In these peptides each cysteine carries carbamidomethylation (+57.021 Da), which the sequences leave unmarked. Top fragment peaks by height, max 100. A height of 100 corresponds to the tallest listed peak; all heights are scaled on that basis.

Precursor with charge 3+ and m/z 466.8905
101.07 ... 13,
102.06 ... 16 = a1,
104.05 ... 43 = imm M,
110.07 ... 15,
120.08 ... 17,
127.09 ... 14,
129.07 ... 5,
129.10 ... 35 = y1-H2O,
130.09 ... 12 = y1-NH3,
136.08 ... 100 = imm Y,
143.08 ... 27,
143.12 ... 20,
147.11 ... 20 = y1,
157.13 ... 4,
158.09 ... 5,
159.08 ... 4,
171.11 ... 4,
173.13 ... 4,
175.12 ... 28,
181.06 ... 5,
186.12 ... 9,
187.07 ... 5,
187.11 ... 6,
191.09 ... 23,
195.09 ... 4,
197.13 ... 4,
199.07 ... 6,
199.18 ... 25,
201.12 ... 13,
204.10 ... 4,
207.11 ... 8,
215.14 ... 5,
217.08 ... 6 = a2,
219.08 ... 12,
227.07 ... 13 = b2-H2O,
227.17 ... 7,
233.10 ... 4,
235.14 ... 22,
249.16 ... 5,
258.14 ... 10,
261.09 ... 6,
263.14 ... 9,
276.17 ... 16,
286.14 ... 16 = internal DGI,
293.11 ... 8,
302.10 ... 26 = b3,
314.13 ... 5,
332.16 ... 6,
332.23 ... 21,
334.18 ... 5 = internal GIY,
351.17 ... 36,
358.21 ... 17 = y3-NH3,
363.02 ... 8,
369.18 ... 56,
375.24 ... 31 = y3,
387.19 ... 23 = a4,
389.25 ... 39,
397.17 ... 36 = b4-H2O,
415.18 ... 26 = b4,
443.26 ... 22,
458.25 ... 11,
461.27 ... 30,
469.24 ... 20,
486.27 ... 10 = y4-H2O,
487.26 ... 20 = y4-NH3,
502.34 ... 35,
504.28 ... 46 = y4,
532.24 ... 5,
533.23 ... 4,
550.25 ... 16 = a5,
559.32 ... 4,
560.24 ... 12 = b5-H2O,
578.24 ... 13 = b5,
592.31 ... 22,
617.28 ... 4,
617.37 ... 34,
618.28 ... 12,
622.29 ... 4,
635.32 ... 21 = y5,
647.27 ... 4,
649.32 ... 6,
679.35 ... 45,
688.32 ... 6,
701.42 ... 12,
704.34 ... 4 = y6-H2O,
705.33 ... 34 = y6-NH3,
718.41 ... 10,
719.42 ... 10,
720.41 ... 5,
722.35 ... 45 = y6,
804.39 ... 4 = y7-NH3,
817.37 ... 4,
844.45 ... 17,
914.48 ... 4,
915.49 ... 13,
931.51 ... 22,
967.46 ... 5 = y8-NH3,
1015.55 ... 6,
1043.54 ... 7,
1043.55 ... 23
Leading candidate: EDGIYVSMEGK(carb)K
Confidence in the match: 0.90
Molecular formula: C59H95N15O22S
Calculated mass: 1397.6497 Da
Mass error: -0.0 ppm
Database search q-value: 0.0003
Precursor neutral mass: 1397.650 Da
Order not fixed by the main ion series: E1-G3, G10-K11

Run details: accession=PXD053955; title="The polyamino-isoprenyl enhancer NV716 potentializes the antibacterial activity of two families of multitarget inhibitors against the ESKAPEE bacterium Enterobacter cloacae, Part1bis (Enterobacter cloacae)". Biological source: Enterobacter cloacae. Conditions of this sample: strain: ATCC 23355; material: cell lysate; extract: streptavidin enrichment of click-labelled proteins. Protein cleavage by trypsin. Tandem mass spectra were obtained on Q Exactive Plus. Charge deconvolution was applied to those fragments whose charge was readable.